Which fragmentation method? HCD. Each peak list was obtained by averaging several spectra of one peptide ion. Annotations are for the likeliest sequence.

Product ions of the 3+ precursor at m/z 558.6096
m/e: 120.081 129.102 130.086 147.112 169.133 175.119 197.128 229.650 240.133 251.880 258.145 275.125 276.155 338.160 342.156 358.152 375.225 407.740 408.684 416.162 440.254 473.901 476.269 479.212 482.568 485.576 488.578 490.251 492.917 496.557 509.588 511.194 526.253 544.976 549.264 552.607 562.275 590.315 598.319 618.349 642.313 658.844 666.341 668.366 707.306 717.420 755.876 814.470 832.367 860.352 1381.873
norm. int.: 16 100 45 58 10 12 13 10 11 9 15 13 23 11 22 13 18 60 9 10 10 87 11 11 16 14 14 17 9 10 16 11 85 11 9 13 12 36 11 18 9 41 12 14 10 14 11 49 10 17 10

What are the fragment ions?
{"147.112": "y1 +K", "276.155": "y2 +E", "375.225": "y3 +V", "490.251": "y4 +D", "618.349": "y5 +K", "717.420": "y6 +V", "814.470": "y7 +P", "407.740": "y7++", "476.269": "y8++ +H", "590.315": "y11++ +GGN", "658.844": "y12++ +H", "755.876": "y14++ +GH", "358.152": "b3 +F(ox)GH", "860.352": "b8", "479.212": "b9++ +P", "129.102": "y1-H2O", "130.086": "y1-NH3", "258.145": "y2-H2O", "832.367": "a8", "552.607": "parent-H2O+++", "169.133": "internal PV-CO", "197.128": "internal PV", "275.125": "internal HH", "440.254": "internal PVKD", "668.366": "internal PVKDVE", "120.081": "imm F"}

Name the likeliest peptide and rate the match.
F(ox)GHHGGNHPVKDVEK (very high, 99%)

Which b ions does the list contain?
b3, b8 and b9.

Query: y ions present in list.
y1, y2, y3, y4, y5, y6, y7, y8, y11, y12 and y14.

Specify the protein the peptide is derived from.
Carbamoyl phosphate synthase small chain (carA, P0A6F1), residues 288 to 302.